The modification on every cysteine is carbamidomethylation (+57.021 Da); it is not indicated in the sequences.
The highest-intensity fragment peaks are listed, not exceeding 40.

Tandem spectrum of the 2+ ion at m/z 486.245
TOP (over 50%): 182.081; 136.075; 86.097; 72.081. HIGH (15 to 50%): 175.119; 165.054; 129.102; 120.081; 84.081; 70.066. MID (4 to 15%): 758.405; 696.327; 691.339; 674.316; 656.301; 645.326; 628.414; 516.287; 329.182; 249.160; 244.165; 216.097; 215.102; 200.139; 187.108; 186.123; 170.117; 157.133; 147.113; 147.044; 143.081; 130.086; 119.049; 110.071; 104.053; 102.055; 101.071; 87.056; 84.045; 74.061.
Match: AKEFTNVY
Probability: 95%
Chemical formula: C45H66N10O14; Matched intensity: 47%; Bonds covered: 4 of 7; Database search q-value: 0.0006; Measured neutral mass: 970.475 Da; Order not fixed by the main ion series: A1-K2, F4-N6
Explained peaks:
| m/z | ion |
|---|---|
| 72.081 | immonium V |
| 74.061 | immonium T |
| 84.045 | immonium E-18 |
| 84.081 | immonium K-17 |
| 87.056 | immonium N |
| 102.055 | immonium E |
| 120.081 | immonium F |
| 136.075 | immonium Y |
| 182.081 | y1 |
| 200.139 | b2 |
| 329.182 | b3 |
| 674.316 | b6-17 |
| 691.339 | b6 |

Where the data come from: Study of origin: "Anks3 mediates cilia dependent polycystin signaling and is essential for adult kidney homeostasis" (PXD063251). The sample material stems from Mus musculus. Conditions of this sample: strain: Pkd1 flox/flox; Pax8rtTA; TetOCre; material: primary kidney cell culture; extract: anti-Anks3 immunoprecipitate, 75 kDa gel band. Digestion of the proteins employed trypsin. Note that the instrument was Q Exactive Plus.